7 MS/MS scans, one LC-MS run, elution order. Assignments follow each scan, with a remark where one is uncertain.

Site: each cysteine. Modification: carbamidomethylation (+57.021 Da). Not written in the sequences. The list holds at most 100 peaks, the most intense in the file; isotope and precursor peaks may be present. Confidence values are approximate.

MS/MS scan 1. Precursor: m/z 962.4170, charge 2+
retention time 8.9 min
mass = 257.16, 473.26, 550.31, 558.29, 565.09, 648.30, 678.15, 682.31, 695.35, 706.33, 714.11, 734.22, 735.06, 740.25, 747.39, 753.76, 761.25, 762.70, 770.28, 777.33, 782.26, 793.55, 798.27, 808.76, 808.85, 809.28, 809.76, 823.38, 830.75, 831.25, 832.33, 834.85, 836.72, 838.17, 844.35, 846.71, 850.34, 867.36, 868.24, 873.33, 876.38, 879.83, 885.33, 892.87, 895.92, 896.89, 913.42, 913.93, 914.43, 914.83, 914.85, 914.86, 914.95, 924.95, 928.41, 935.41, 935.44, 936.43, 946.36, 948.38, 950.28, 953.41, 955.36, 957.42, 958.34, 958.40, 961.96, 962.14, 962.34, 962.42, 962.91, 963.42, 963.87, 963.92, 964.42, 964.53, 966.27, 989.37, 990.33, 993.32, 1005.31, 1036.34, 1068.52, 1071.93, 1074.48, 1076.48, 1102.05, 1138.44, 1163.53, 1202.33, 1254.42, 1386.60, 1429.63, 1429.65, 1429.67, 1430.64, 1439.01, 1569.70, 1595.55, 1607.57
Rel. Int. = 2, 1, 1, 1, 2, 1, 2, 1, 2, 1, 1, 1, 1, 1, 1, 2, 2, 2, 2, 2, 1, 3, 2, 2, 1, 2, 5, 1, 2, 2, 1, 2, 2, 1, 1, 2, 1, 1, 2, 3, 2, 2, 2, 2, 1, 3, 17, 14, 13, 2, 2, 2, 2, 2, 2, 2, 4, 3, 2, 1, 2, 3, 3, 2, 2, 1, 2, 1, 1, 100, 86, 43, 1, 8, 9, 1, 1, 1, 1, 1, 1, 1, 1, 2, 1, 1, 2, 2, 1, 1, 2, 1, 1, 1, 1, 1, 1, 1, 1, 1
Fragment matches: 257.16 [b2] | 648.30 [y8] | 706.33 [y18-H2O++] | 832.33 [b8-H2O] | 850.34 [b8] | 876.38 [y12] | 913.42 [precursor-H3PO4++] | 913.93 [precursor-H3PO4++ isotope] | 914.43 [precursor-H3PO4++ 2nd isotope] | 953.41 [precursor-H2O++] | 962.42 [precursor++] | 962.91 [precursor++ isotope] | 963.42 [precursor++ 2nd isotope] | 963.92 [precursor++ 3rd isotope] | 1074.48 [y14] | 1429.65 [y18] | 1569.70 [y20-H3PO4]
Proposed sequence: KQS[+79.9663]AGPNSPTGGGGGGGSGGTR
Conf.: 0.65
Alternatives: KQSAGPNS[+79.9663]PTGGGGGGGSGGTR (prob. 0.20)
The fragments leave the site open.

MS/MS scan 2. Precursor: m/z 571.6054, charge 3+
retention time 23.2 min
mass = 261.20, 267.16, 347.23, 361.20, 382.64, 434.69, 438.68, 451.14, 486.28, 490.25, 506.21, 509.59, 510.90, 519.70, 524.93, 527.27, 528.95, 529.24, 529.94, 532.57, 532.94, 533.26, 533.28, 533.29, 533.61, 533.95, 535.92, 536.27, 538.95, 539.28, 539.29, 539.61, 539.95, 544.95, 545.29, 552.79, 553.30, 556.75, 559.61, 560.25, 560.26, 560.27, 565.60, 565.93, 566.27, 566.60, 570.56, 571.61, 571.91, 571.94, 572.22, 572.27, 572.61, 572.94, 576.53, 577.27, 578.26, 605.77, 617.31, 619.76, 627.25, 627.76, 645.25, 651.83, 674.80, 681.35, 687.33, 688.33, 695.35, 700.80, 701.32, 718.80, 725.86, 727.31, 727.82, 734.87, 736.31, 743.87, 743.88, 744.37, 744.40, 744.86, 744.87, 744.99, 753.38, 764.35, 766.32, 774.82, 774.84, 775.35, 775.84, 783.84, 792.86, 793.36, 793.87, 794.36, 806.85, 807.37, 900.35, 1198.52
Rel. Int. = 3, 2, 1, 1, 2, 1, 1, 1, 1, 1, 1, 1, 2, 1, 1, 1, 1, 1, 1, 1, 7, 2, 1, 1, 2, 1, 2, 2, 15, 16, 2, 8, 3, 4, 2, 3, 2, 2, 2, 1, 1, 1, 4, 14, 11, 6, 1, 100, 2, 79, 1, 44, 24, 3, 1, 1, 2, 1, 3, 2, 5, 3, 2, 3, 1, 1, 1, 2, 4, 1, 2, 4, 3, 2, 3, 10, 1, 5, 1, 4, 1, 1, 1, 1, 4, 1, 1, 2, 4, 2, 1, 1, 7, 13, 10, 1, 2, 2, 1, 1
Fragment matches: 347.23 [y3] | 438.68 [b7-H2O++] | 538.95 [precursor-H3PO4+++] | 539.28 [precursor-H3PO4+++ isotope] | 539.61 [precursor-H3PO4+++ 2nd isotope] | 552.79 [y9++] | 565.60 [precursor-H2O+++] | 565.93 [precursor-NH3+++] | 566.27 [precursor-NH3+++ isotope] | 566.60 [precursor-NH3+++ 2nd isotope] | 571.61 [precursor+++] | 571.94 [precursor+++ isotope] | 572.27 [precursor+++ 2nd isotope] | 572.61 [precursor+++ 3rd isotope] | 578.26 [b10-H3PO4++] | 617.31 [y10++] | 627.25 [b10++] | 651.83 [y11-H3PO4++] | 674.80 [b11-H2O++] | 695.35 [y12-H3PO4++] | 700.80 [y11++] | 718.80 [b12-NH3++] | 727.31 [b12++] | 734.87 [b13-H3PO4++] | 743.87 [y13-H3PO4++] | 744.37 [y13-H3PO4++ isotope] | 744.87 [y13-H3PO4++ 2nd isotope] | 774.84 [b13-H2O++] | 775.35 [b13-H2O++ isotope] | 783.84 [b13++] | 792.86 [y13++] | 793.36 [y13++ isotope] | 793.87 [y13++ 2nd isotope] | 794.36 [y13++ 3rd isotope]
Proposed sequence: KPSS[+79.9663]EERETEISLK
Conf.: 0.85
Alternatives: KPS[+79.9663]SEERETEISLK (prob. 0.15)
The fragments leave the site open.

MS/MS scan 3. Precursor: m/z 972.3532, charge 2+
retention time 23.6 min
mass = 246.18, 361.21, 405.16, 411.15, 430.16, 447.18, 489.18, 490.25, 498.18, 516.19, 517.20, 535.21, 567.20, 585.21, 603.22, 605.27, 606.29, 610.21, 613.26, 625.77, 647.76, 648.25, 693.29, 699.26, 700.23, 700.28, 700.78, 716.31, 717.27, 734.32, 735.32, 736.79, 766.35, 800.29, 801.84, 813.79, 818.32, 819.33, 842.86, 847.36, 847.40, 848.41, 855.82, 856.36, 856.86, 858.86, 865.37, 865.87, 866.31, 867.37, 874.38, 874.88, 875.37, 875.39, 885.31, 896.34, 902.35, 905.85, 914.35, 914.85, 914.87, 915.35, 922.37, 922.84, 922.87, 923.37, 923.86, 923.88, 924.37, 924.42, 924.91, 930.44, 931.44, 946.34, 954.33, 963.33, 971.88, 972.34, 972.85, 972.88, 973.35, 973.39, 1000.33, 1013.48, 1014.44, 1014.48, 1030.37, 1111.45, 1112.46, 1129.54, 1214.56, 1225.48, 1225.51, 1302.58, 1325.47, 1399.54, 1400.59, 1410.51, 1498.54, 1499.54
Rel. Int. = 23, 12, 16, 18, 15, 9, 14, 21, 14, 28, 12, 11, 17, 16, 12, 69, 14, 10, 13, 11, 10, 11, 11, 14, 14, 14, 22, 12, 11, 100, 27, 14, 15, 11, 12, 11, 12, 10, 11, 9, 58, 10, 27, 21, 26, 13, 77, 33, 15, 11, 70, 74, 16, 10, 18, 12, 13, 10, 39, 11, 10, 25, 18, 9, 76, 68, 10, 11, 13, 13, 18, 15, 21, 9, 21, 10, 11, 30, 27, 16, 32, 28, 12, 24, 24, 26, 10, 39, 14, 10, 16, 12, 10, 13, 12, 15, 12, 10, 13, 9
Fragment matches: 246.18 [y2] | 405.16 [internal-STES] | 447.18 [b4] | 490.25 [y4] | 516.19 [b5-H2O] | 517.20 [b5-H2O isotope] | 603.22 [b6-H2O] | 605.27 [y5] | 613.26 [y10-H3PO4++] | 700.28 [y12-H3PO4++] | 700.78 [y12-H3PO4++ isotope] | 716.31 [y6-H2O] | 717.27 [b7-H2O] | 734.32 [y6] | 735.32 [y6 isotope] | 813.79 [y13++] | 818.32 [b8-H3PO4] | 847.40 [y7] | 930.44 [y8-H3PO4] | 963.33 [precursor-H2O++] | 1111.45 [y9-H3PO4] | 1112.46 [y9-H3PO4 isotope] | 1225.51 [y10-H3PO4] | 1399.54 [y12-H3PO4] | 1410.51 [y11]
Proposed sequence: ESTESSNT[+79.9663]T[+79.9663]IEDEDVK
Conf.: 0.75
Alternatives: ESTESS[+79.9663]NTT[+79.9663]IEDEDVK (prob. 0.15)
The fragments leave the site open.

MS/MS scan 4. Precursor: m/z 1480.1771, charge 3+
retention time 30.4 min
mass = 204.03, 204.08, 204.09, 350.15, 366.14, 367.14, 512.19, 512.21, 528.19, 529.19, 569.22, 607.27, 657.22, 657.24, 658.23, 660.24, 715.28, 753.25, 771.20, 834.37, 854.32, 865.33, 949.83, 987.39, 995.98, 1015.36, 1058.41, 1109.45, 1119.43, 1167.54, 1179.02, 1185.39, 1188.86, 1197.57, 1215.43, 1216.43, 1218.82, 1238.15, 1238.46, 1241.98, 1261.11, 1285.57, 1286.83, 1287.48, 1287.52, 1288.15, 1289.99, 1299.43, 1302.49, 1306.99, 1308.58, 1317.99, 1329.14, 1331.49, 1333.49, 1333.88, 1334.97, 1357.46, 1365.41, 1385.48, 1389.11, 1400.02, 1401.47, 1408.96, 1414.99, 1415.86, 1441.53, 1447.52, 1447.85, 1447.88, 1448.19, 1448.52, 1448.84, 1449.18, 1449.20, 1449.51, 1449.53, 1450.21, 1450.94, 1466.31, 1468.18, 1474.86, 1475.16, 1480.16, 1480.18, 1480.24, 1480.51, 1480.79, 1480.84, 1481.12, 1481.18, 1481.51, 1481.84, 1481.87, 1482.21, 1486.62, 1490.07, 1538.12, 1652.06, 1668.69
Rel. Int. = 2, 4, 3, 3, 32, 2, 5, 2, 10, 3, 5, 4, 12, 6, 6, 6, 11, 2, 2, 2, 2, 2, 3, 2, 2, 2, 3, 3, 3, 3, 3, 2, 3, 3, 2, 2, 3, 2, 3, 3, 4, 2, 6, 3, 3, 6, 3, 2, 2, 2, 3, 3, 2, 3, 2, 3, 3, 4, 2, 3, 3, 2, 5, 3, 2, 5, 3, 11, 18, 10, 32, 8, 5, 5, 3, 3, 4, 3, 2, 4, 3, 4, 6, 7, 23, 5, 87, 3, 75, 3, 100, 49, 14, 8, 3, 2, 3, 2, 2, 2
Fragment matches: 512.19 [b9-NH3++] | 569.22 [b10-H2O++] | 607.27 [y5] | 854.32 [b7] | 865.33 [y7] | 1185.39 [b20++] | 1215.43 [y20++] | 1238.46 [y10] | 1447.52 [precursor-H3PO4+++] | 1447.85 [precursor-H3PO4+++ isotope] | 1448.19 [precursor-H3PO4+++ 2nd isotope] | 1448.52 [precursor-H3PO4+++ 3rd isotope] | 1480.18 [precursor+++] | 1480.51 [precursor+++ isotope] | 1480.84 [precursor+++ 2nd isotope] | 1481.18 [precursor+++ 3rd isotope]
Proposed sequence: KDDS[+79.9663]QSLADDS[+79.9663]GKEEEDAECIDDDEEDEEDEEEDSEK
Conf.: 0.30
Alternatives: KDDSQS[+79.9663]LADDS[+79.9663]GKEEEDAECIDDDEEDEEDEEEDSEK (prob. 0.20); KDDS[+79.9663]QS[+79.9663]LADDSGKEEEDAECIDDDEEDEEDEEEDSEK (prob. 0.05)
The fragments leave the site open.

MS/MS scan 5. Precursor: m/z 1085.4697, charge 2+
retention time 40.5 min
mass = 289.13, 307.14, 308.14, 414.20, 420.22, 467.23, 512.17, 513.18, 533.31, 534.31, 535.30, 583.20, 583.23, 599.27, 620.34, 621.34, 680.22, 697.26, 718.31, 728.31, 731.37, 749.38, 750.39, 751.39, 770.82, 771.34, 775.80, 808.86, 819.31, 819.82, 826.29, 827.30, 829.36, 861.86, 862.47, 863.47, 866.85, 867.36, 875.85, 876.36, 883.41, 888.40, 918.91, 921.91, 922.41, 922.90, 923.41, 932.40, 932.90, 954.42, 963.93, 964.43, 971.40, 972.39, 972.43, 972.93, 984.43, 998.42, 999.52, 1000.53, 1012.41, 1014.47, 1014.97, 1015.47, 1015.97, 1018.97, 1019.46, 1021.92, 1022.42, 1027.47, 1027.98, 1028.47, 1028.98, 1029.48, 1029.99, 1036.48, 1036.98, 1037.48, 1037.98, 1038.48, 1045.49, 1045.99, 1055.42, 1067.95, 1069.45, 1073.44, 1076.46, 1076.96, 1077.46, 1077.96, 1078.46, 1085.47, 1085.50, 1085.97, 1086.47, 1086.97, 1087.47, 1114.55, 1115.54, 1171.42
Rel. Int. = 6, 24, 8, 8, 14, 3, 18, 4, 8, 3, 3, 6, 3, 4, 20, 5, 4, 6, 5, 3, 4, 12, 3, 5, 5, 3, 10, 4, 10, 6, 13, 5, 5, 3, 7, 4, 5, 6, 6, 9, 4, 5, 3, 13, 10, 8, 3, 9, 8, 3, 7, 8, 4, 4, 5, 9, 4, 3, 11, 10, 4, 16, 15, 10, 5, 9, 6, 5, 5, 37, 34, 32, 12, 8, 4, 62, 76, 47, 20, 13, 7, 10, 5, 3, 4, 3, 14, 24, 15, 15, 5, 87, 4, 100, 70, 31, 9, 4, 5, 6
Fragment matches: 289.13 [y2-H2O] | 307.14 [y2] | 308.14 [y2 isotope] | 414.20 [b4-H3PO4] | 420.22 [y3] | 512.17 [b4] | 513.18 [b4 isotope] | 533.31 [y4] | 534.31 [y4 isotope] | 583.20 [b5] | 599.27 [b6-H3PO4] | 620.34 [y5] | 621.34 [y5 isotope] | 680.22 [b6-NH3] | 697.26 [b6] | 728.31 [b7-H3PO4] | 731.37 [y6-H2O] | 749.38 [y6] | 750.39 [y6 isotope] | 775.80 [b13++] | 819.31 [b14++] | 819.82 [b14++ isotope] | 826.29 [b7] | 827.30 [b7 isotope] | 829.36 [b8-H3PO4] | 862.47 [y7] | 863.47 [y7 isotope] | 866.85 [b15-H2O++] | 867.36 [b15-NH3++] | 875.85 [b15++] | 876.36 [b15++ isotope] | 883.41 [b16-H3PO4++] | 921.91 [y16-H3PO4++] | 922.41 [y16-H3PO4++ isotope] | 922.90 [y16-H3PO4++ 2nd isotope] | 923.41 [y16-H3PO4++ 3rd isotope] | 932.40 [b16++] | 932.90 [b16++ isotope] | 972.43 [y17-H3PO4++] | 972.93 [y17-H3PO4++ isotope] | 999.52 [y8] | 1012.41 [b17++] | 1036.48 [precursor-H3PO4++] | 1036.98 [precursor-H3PO4++ isotope] | 1037.48 [precursor-H3PO4++ 2nd isotope] | 1037.98 [precursor-H3PO4++ 3rd isotope] | 1073.44 [b10-H3PO4] | 1076.46 [precursor-H2O++] | 1076.96 [precursor-NH3++] | 1077.46 [precursor-NH3++ isotope] | 1077.96 [precursor-NH3++ 2nd isotope] | 1078.46 [precursor-NH3++ 3rd isotope] | 1085.47 [precursor++] | 1085.97 [precursor++ isotope] | 1086.47 [precursor++ 2nd isotope] | 1086.97 [precursor++ 3rd isotope] | 1114.55 [y9] | 1115.54 [y9 isotope] | 1171.42 [b10]
Proposed sequence: KTS[+79.9663]DANETEDHLESLICK
Conf.: 0.98
Alternatives: none in contention

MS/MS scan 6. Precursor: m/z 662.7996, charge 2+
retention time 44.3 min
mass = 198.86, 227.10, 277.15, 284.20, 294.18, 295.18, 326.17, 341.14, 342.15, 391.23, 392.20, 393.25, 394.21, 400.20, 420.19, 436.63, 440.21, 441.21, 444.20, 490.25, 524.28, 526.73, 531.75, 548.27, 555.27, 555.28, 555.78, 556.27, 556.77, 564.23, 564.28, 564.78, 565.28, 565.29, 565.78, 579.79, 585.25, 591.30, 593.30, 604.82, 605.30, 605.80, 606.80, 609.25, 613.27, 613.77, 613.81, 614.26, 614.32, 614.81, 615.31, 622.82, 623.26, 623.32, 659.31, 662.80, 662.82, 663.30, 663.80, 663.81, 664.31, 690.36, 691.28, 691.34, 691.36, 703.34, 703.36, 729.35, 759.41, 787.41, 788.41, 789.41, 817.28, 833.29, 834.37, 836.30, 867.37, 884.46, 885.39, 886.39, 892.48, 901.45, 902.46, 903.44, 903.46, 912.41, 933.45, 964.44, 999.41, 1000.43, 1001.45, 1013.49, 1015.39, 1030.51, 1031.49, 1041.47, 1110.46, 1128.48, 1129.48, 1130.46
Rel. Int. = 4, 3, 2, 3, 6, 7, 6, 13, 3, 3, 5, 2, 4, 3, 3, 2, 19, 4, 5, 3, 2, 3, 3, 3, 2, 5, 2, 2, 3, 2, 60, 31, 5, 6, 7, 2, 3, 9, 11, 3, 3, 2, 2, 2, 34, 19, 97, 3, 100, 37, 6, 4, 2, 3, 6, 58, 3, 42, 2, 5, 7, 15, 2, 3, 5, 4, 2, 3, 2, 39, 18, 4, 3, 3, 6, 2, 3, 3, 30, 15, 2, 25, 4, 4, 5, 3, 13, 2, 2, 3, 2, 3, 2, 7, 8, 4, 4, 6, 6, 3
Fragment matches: 277.15 [y2-NH3] | 294.18 [y2] | 326.17 [b3] | 341.14 [internal-PEN] | 342.15 [internal-PEN isotope] | 393.25 [y3] | 394.21 [y7-H3PO4++] | 440.21 [b4] | 441.21 [b4 isotope] | 524.28 [y4] | 564.28 [y10-H3PO4++] | 564.78 [y10-H3PO4++ isotope] | 565.28 [y10-H3PO4++ 2nd isotope] | 593.30 [y5-H3PO4] | 613.27 [y10++] | 613.77 [y10++ isotope] | 613.81 [precursor-H3PO4++] | 614.32 [precursor-H3PO4++ isotope] | 614.81 [precursor-H3PO4++ 2nd isotope] | 662.80 [precursor++] | 663.30 [precursor++ isotope] | 663.81 [precursor++ 2nd isotope] | 664.31 [precursor++ 3rd isotope] | 690.36 [y6-H3PO4] | 691.28 [y5] | 691.36 [y6-H3PO4 isotope] | 703.34 [b7-H3PO4] | 787.41 [y7-H3PO4] | 788.41 [y7-H3PO4 isotope] | 834.37 [b8-H3PO4] | 867.37 [y7-H2O] | 885.39 [y7] | 886.39 [y7 isotope] | 901.45 [y8-H3PO4] | 902.46 [y8-H3PO4 isotope] | 903.46 [y8-H3PO4 2nd isotope] | 933.45 [b9-H3PO4] | 1030.51 [y9-H3PO4] | 1110.46 [y9-H2O] | 1128.48 [y9]
Proposed sequence: VPENPPS[+79.9663]MVFK
Conf.: 0.99
Alternatives: none in contention

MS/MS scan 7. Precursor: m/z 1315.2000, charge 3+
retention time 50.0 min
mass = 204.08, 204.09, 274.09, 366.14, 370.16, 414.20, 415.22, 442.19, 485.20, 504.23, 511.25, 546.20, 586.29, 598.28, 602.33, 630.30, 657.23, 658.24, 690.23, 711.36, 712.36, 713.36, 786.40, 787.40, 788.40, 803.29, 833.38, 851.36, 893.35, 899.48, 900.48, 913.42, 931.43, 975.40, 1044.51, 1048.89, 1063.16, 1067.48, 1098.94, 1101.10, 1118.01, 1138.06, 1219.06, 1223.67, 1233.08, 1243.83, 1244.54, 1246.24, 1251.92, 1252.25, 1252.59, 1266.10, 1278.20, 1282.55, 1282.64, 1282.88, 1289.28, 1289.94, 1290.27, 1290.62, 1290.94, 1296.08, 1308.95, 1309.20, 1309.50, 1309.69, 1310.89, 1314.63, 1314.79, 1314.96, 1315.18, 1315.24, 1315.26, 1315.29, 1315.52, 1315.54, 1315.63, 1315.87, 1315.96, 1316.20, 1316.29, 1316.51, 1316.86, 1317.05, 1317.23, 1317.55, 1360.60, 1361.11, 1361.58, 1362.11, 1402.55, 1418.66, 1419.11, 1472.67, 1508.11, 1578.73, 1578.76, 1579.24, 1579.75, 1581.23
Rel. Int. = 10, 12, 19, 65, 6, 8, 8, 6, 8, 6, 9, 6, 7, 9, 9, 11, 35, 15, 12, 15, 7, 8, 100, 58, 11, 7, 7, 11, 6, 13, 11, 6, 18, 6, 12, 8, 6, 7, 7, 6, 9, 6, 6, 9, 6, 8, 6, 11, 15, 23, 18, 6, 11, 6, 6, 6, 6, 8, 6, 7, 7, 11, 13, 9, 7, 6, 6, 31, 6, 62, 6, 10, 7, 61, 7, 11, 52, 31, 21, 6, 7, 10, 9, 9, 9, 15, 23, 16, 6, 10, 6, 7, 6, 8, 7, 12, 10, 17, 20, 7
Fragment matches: 415.22 [b4] | 511.25 [b5-H2O] | 630.30 [b6] | 913.42 [b9-H2O] | 931.43 [b9] | 975.40 [y9-H3PO4] | 1044.51 [b10] | 1048.89 [y18++] | 1243.83 [y34+++] | 1282.55 [precursor-H3PO4+++] | 1282.88 [precursor-H3PO4+++ isotope] | 1309.20 [precursor-H2O+++] | 1309.50 [precursor-NH3+++]
Proposed sequence: DVISNTSDVIGTCEAADVAQKVDEDS[+79.9663]AEDTQS[+79.9663]NDGK
Conf.: 0.30
Alternatives: DVISNTSDVIGTCEAADVAQKVDEDS[+79.9663]AEDT[+79.9663]QSNDGK (prob. 0.20); DVISNTSDVIGTCEAADVAQKVDEDSAEDT[+79.9663]QS[+79.9663]NDGK (prob. 0.10)
The fragments leave the site open.

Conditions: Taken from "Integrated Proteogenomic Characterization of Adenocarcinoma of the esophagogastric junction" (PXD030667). Species: Homo sapiens. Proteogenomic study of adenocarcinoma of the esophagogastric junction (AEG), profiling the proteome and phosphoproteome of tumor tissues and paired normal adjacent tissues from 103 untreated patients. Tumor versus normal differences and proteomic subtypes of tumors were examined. The proteins underwent trypsin digestion. Data were collected on autoflex.